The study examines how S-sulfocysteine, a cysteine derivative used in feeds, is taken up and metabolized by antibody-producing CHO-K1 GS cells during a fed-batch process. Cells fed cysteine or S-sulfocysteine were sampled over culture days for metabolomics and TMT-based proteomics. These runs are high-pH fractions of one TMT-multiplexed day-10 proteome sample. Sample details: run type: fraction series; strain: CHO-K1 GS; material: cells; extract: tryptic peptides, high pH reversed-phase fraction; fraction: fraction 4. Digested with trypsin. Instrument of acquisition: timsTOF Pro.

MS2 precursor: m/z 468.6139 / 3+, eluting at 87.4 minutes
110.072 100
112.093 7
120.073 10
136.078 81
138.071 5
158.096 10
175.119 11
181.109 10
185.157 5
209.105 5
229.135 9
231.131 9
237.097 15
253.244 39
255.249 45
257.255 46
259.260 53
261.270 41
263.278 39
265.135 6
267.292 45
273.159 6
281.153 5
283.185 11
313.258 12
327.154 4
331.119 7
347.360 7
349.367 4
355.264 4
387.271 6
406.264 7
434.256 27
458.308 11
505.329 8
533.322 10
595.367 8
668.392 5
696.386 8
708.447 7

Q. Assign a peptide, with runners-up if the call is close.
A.
- [+304.2071]-EVYLHAIVR	99%

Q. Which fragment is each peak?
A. 110.07 is imm. H; 136.08 is imm. Y; 175.12 is y1+; 387.27 is y3+; 406.26 is a1+; 434.26 is b1+; 458.31 is y4+; 505.33 is a2+; 533.32 is b2+; 595.37 is y5+; 668.39 is a3+; 696.39 is b3+; 708.45 is y6+

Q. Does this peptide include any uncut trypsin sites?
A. Zero.

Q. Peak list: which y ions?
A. y1, y3, y4, y5 and y6.